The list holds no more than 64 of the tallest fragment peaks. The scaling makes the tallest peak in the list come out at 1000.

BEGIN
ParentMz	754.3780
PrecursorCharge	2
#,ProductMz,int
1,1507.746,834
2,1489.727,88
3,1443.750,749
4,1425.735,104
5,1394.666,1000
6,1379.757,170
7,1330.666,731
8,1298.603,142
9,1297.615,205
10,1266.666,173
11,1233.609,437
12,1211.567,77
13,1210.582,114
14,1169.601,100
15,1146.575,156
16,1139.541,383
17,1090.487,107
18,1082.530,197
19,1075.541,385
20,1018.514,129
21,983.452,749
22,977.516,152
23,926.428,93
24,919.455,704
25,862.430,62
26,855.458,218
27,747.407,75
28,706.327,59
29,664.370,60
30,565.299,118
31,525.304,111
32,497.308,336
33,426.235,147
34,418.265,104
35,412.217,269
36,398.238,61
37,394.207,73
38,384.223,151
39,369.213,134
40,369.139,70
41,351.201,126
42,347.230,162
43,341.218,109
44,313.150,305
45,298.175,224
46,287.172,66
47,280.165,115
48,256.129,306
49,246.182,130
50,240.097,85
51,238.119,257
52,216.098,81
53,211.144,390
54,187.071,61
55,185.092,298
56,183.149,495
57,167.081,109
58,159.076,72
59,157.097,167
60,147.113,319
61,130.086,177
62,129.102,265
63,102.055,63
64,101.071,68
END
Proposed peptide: LPSAGVGDM[Oxidation]VM[Oxidation]ATVK
Confidence: secure
Modifications: oxidation on M9 and oxidation on M11
Monoisotopic mass: 1506.7422 Da
Error: -0.5 ppm
Explained intensity: 76%
Bonds covered: 13 of 14
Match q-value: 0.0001
From protein: Large ribosomal subunit protein uL14 (rpl23, Q6PC14)
Position in protein: 52-66
Organism: Danio rerio
Order taken from the database: D8-M9
Peak labels: 129.102 = y1-H2O, 130.086 = y1-NH3, 147.113 = y1, 183.149 = a2, 211.144 = b2, 216.098 = internal-SAG, 238.119 = internal-PSA-H2O, 246.182 = y2, 256.129 = internal-PSA, 280.165 = b3-H2O, 298.175 = b3, 313.150 = internal-PSAG, 341.218 = a4, 347.230 = y3, 351.201 = b4-H2O, 369.213 = b4, 398.238 = a5, 412.217 = internal-PSAGV, 418.265 = y4, 426.235 = b5, 497.308 = a6, 525.304 = b6, 565.299 = y5, 664.370 = y6, 747.407 = y7-CH4SO, 862.430 = y8-CH4SO, 919.455 = y9-CH4SO, 926.428 = y8, 983.452 = y9, 1075.541 = y11-CH4SO, 1082.530 = y10, 1090.487 = b11, 1139.541 = y11, 1146.575 = y12-CH4SO, 1210.582 = y12, 1233.609 = y13-CH4SO, 1297.615 = y13, 1330.666 = y14-CH4SO, 1394.666 = y14, 1507.746 = p

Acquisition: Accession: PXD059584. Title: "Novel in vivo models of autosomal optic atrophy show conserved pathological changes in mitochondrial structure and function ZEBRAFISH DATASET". Sample source (organism): Danio rerio. Sample conditions: material: larval heads. Digest: trypsin. Instrument used: Q Exactive. The software merged each recognised isotope cluster into one peak at charge 1.